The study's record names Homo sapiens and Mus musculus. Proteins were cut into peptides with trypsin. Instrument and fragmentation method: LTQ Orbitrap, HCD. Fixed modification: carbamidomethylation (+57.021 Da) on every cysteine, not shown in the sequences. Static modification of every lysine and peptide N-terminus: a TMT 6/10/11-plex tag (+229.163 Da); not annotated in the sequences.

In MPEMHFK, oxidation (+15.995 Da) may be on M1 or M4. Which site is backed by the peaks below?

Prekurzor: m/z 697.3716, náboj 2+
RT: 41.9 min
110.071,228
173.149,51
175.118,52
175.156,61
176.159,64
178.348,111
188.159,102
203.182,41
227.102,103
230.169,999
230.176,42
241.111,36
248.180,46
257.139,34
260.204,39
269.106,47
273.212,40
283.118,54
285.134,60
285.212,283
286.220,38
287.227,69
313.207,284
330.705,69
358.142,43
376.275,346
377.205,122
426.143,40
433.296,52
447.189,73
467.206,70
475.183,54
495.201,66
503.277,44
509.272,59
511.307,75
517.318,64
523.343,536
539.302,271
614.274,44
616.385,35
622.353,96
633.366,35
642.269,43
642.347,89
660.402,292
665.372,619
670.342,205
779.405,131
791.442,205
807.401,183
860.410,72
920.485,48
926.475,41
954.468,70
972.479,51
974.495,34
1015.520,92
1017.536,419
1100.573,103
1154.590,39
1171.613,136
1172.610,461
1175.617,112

The modification resides on M1; written in full, M(+15.99)PEMHFK. Putting the modification on M1 matches b1 at 377.205, y4 at 791.442 and y6 at 1017.536; putting it on M4 does not.

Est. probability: 0.99
Ions assigned: y1 (376.28), y2 (523.34), y3 (660.40), y4 (791.44), y5 (920.49), y6 (1017.54), y6^2 (509.27), b1 (377.21), b3-CH4SO (539.30), b4-CH4SO (670.34), b5-CH4SO (807.40), b6-CH4SO (954.47), prec-CH4SO^2 (665.37), internal PEM (358.14), internal PEMH (495.20), internal PEMHF (642.27), immonium H (110.07), whole tag (230.17)